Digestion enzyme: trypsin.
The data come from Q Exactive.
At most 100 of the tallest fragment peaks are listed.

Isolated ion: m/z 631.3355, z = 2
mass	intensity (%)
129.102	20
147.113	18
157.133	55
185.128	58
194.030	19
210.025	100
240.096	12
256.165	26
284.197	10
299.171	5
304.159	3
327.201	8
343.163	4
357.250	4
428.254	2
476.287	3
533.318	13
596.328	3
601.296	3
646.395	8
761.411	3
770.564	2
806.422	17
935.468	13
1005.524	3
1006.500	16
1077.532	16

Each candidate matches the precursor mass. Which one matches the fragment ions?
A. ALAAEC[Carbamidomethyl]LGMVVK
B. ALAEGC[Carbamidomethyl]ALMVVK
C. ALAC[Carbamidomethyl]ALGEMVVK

Option A, ALAAEC[Carbamidomethyl]LGMVVK.

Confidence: 99%
Peak annotations: {"129.10": "y1-H2O", "147.11": "y1", "157.13": "a2", "185.13": "b2", "256.17": "b3", "327.20": "b4", "476.29": "y4", "533.32": "y5", "646.40": "y6", "806.42": "y7", "935.47": "y8", "1006.50": "y9", "1077.53": "y10"}